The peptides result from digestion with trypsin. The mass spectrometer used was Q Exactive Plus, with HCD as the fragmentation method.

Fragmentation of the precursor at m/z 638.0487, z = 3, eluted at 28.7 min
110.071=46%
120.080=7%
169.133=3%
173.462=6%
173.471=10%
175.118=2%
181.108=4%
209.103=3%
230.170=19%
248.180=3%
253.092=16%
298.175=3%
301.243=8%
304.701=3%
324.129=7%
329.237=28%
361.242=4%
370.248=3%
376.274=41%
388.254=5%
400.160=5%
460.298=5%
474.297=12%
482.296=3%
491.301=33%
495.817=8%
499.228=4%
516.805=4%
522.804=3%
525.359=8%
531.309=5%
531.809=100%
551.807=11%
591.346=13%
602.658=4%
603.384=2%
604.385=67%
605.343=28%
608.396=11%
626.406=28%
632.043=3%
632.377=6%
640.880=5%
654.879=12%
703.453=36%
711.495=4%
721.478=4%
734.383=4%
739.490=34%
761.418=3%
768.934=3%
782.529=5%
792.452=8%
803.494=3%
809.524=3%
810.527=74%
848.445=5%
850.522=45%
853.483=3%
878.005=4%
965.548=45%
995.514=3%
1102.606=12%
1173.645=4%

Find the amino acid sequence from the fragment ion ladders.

The uncharged mass of the precursor at m/z 638.0487 (3+) is 1911.124 Da.

The y series is read from the C-terminus and starts from water plus a proton (19.018):
y1 376.274: +357.256 = K(+229.16)
y2 491.301: +115.027 = D
y3 604.385: +113.084 = L/I
y4 703.453: +99.068 = V
y5 850.522: +147.069 = F
y6 965.548: +115.026 = D
y7 1102.606: +137.058 = H
y8 1173.645: +71.039 = A
Remainder from the last y ion to MH+: 738.49 = an unread stretch

b-ion ladder, read starting at the N-terminus, from a single proton (1.007):
b1 329.237: +328.230 = V with the terminal +229.16
b3 525.359: +196.122 = a gap that may be P + V (this step gives no order)
b4 626.406: +101.047 = T
b5 739.490: +113.084 = L/I
b6 810.527: +71.037 = A

So far the sequence reads (+229.16)-V<gap 196.122>TLAHDFVLDK(+229.16), with masses in place of the unread parts. L = Leu or Ile.

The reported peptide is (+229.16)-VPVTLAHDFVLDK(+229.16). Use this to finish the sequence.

196.122 Da is PV, whose residues add up to 196.121.
The peptide's calculated mass is 1911.124 Da.

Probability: 0.99
Peak labels: 110.071 imm H, 120.080 imm F, 181.108 int AH-CO, 209.103 int AH, 230.170 cleaved tag, 253.092 int HD, 298.175 int PVT, 301.243 a1, 324.129 int AHD, 329.237 b1, 376.274 y1, 400.160 int HDF, 474.297 b7²⁺, 482.296 int PVTLA, 491.301 y2, 499.228 int HDFV, 522.804 b8-H2O²⁺, 525.359 b3, 531.809 b8²⁺, 551.807 y7²⁺, 604.385 y3, 605.343 b9²⁺, 608.396 b4-H2O, 626.406 b4, 632.043 precursor-H2O³⁺, 632.377 precursor-NH3³⁺, 654.879 b10²⁺, 703.453 y4, 711.495 a5, 721.478 b5-H2O, 739.490 b5, 768.934 b12²⁺, 782.529 a6, 792.452 y12²⁺, 810.527 b6, 850.522 y5, 965.548 y6, 1102.606 y7, 1173.645 y8